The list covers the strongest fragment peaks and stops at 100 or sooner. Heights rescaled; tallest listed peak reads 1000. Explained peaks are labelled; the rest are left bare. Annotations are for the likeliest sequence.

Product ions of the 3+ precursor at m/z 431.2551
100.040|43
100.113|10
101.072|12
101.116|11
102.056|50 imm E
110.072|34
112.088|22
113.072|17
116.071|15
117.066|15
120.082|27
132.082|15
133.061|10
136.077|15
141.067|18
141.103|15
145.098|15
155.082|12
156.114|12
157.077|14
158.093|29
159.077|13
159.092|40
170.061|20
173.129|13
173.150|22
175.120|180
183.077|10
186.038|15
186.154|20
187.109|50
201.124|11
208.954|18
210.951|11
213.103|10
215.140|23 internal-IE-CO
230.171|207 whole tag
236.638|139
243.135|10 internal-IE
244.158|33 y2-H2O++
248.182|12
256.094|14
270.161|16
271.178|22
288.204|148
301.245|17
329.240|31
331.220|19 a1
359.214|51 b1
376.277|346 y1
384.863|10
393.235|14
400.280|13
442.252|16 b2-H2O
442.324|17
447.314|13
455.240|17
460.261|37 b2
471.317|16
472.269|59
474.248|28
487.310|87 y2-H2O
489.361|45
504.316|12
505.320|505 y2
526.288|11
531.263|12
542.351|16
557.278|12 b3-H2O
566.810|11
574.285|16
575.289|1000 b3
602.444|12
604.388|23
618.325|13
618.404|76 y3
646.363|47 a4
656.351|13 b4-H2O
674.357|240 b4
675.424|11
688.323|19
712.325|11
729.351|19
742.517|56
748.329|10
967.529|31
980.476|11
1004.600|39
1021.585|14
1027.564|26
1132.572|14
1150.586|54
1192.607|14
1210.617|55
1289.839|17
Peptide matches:
* [TMT6plex]-ETDVIEK[TMT6plex] - very high
Modifications: a TMT 6/10/11-plex tag on the N-terminus and a TMT 6/10/11-plex tag on K7
Precursor error: -0.2 ppm
Explained intensity: 59%
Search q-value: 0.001
Protein: ATP synthase subunit alpha (atpA, Q0K5M5)
Organism: Cupriavidus necator
Measured neutral mass: 1290.743 Da
Residues the ladder does not order: none

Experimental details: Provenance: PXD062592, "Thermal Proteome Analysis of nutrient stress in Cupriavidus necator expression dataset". Organism: Cupriavidus necator H16. Sample details: strain: H16; material: cells. The protein sample was treated with trypsin for digestion. Analysis was carried out on Q Exactive. Note that fragments of known charge are reported as if singly charged.